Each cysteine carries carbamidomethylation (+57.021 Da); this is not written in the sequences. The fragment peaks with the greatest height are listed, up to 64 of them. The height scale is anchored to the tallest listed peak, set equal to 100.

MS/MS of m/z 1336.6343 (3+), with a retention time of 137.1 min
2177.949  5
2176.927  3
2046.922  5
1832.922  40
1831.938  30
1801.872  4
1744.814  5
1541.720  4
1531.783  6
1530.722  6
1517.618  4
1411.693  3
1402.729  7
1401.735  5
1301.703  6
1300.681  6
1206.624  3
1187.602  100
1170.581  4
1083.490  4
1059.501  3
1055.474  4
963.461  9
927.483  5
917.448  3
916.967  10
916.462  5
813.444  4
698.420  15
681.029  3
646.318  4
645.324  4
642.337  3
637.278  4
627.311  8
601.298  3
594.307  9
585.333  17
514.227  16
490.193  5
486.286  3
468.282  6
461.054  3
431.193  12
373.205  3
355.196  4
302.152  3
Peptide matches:
1. TLSAISSSTDPTSYEGFGPFMPGFETIPYNDLPALER (confidence 0.90)
Formula: C181H267N41O60S; Precursor mass error: -0.3 ppm; Share of listed intensity explained: 66%; From protein: Ornithine aminotransferase (Oat, G3HVE0); Location: 181-217; Species: Cricetulus griseus
Interpreted peaks: int(FGP) (302.152), b4-H2O (355.196), b4 (373.205), int(PGFE) (431.193), b5-H2O (468.282), b5 (486.286), int(PYND) (490.193), y5 (585.333), y10++ (594.307), b7-H2O (642.337), int(PGFETI) (645.324), y6 (698.420), y7 (813.444), y16++ (916.462), y16++ isotope (916.967), y8 (927.483), b10 (963.461), y10-NH3 (1170.581), y10 (1187.602), y11 (1300.681), y12 (1401.735), y12 isotope (1402.729), b17 (1744.814), y16 (1831.938)

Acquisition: The material is from Cricetulus griseus. Recorded for this sample: strain: CHO-K1 (monoclonal antibody producing); material: cells; medium: SFM-II; treatment: 37 °C (no shift). Proteins were digested with trypsin. MS instrument: Orbitrap Eclipse | fragmentation: HCD.